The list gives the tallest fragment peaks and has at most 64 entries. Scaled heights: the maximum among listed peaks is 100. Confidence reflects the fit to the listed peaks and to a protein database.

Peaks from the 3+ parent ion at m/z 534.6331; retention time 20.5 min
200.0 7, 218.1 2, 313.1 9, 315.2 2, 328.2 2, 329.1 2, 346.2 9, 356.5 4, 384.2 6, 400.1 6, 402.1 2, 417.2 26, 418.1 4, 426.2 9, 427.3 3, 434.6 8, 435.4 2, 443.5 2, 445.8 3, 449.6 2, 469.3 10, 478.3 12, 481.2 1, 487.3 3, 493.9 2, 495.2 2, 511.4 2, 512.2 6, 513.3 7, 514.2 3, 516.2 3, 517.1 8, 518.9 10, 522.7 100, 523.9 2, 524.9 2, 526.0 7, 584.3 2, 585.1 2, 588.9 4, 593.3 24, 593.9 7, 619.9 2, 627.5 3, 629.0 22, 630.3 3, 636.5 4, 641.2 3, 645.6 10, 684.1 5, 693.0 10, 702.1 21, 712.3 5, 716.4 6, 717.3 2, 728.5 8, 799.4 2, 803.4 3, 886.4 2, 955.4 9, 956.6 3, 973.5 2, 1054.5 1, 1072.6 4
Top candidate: AQILSQASSSVLAQAK
Probability: 0.99
Not ruled out: nothing close
Modified residues: none
Elemental formula: C68H120N20O24
Calculated mass: 1600.8784 Da
Error: -0.6 ppm
Explained intensity: 53%
Bond coverage: 13 of 15
Peak annotations: [(218.1, "y2"), (346.2, "y3"), (417.2, "y4"), (315.2, "y6 2+"), (716.4, "y7"), (803.4, "y8"), (402.1, "y8 2+"), (445.8, "y9 2+"), (588.9, "y12 2+"), (645.6, "y13 2+"), (702.1, "y14 2+"), (313.1, "b3"), (426.2, "b4"), (641.2, "b6"), (712.3, "b7"), (799.4, "b8"), (886.4, "b9"), (973.5, "b10"), (487.3, "b10 2+"), (1072.6, "b11"), (593.3, "b12 2+"), (629.0, "b13 2+"), (728.5, "b15 2+"), (328.2, "y3-H2O"), (512.2, "y5-H2O"), (495.2, "b5-H2O"), (434.6, "b9-H2O 2+"), (955.4, "b10-H2O"), (478.3, "b10-H2O 2+"), (584.3, "b12-H2O 2+"), (693.0, "b14 2+ or y14-H2O 2+"), (418.1, "y4 13C"), (427.3, "b4 13C"), (717.3, "y7 13C"), (956.6, "b10-H2O 13C")]

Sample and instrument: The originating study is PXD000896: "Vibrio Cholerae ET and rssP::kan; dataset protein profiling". Sample source (organism): Vibrio cholerae. Experimental condition: strain: N16961 (El Tor O1); material: culture supernatant; genotype: wild type; medium: LB broth; fraction: gel segment 10. Peptides were generated by digestion with trypsin. The instrument in this experiment was LTQ Orbitrap Velos. The fragment scans are low resolution (about ±0.5 m/z).